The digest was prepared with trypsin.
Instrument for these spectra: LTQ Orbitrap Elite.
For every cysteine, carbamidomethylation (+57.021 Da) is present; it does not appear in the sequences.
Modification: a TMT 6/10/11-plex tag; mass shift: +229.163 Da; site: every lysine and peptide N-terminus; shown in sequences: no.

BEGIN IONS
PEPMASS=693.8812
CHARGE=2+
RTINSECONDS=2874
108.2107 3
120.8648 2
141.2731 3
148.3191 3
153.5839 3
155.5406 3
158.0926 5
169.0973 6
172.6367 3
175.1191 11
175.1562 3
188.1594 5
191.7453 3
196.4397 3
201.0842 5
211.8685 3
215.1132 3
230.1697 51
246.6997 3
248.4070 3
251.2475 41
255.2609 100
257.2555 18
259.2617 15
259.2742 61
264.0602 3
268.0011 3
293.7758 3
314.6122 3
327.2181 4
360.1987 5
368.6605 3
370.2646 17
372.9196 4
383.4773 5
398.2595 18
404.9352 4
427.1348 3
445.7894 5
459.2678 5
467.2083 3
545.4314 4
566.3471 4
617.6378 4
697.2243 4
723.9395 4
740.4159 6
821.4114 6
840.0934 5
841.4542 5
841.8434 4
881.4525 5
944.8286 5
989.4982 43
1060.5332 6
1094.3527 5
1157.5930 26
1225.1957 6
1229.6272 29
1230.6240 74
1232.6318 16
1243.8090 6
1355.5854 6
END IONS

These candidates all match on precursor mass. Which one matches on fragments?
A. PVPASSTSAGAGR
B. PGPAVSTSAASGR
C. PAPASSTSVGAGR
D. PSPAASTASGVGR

C

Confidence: very strong, 99%
What each peak is: 158.09 [y1-NH3], 175.12 [y1], 215.11 [y2-NH3], 230.17 [whole tag], 327.22 [b1], 360.20 [y4], 370.26 [a2], 398.26 [b2], 459.27 [y5], 566.35 [b4], 740.42 [b6], 821.41 [y9], 841.45 [b7], 989.50 [y11], 1060.53 [y12]